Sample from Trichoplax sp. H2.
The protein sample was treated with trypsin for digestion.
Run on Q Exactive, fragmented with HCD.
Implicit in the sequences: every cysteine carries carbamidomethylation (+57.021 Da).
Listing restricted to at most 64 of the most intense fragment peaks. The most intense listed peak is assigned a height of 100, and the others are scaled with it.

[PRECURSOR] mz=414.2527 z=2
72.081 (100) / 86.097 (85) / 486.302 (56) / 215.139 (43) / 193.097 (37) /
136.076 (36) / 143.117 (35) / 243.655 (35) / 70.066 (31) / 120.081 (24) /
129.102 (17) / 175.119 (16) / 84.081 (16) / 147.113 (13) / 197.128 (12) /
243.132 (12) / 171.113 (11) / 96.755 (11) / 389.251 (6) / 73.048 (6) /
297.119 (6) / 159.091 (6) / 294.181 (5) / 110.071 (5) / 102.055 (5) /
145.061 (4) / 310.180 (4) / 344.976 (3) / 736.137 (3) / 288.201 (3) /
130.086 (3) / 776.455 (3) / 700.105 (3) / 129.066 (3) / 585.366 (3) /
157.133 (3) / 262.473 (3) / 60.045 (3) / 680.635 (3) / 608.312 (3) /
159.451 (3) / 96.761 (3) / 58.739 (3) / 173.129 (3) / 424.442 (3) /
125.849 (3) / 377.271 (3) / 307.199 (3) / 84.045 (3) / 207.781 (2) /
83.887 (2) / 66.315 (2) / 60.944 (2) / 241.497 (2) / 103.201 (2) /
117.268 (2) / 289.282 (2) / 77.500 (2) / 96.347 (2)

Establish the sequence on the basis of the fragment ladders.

The precursor, m/z 414.2527 with charge state 2+, has neutral mass 826.491 Da.

y series, C-terminal residue first, counted from water plus a proton (19.018):
y1 175.119: +156.101 = R
y2 288.201: +113.082 = L/I
y3 389.251: +101.050 = T
y4 486.302: +97.051 = P
y5 585.366: +99.064 = V
Remainder from the last y ion to MH+: 242.13 = a gap (could be E + L/I, or K + N, in either order)

That gives <242.13>VPTLR; these steps do not settle the rest. I and L are not distinguished.

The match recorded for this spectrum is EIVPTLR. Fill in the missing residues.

The gap of 242.13 is EI, calculated 242.127.
Calculated mass 826.491 Da; observed 826.491 Da.

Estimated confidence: probable
Fragment assignments: immonium P = 70.066 | immonium V = 72.081 | immonium E-H2O = 84.045 | immonium L/I = 86.097 | a1 = 102.055 | y1 = 175.119 | internal-VP = 197.128 | a2 = 215.139 | b2 = 243.132 | y4^2+ = 243.655 | y2 = 288.201 | y3 = 389.251 | y4 = 486.302 | y5 = 585.366